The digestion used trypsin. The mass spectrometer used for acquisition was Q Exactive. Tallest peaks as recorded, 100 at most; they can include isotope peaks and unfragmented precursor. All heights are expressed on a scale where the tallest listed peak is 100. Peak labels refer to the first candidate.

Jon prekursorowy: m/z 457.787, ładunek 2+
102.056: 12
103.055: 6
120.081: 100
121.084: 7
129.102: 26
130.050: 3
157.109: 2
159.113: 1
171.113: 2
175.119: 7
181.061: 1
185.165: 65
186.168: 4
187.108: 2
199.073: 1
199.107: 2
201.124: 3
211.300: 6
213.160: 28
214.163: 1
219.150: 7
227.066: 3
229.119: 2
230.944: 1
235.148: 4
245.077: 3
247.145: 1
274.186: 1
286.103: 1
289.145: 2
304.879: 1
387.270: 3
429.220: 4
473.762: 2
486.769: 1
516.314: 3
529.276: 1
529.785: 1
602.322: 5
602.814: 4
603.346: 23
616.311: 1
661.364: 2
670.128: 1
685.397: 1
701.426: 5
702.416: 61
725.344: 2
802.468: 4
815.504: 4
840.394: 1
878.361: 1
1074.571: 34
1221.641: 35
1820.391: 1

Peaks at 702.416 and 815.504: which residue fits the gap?
The distance between the peaks is 113.088, which fits the residue mass of leucine or isoleucine (L/I), 113.084.

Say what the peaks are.
ion	m/z
y1	175.119
y2	274.186
y3	387.270
y4	516.314
y5	603.346
y6	702.416
y7	815.504
b2	213.160
y1-18	157.109
a2	185.165
a2 iso1	186.168
b2 iso1	214.163

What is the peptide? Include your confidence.
#1 VIVSQ[+0.9840]LVR, 99%

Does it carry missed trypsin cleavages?
No missed sites.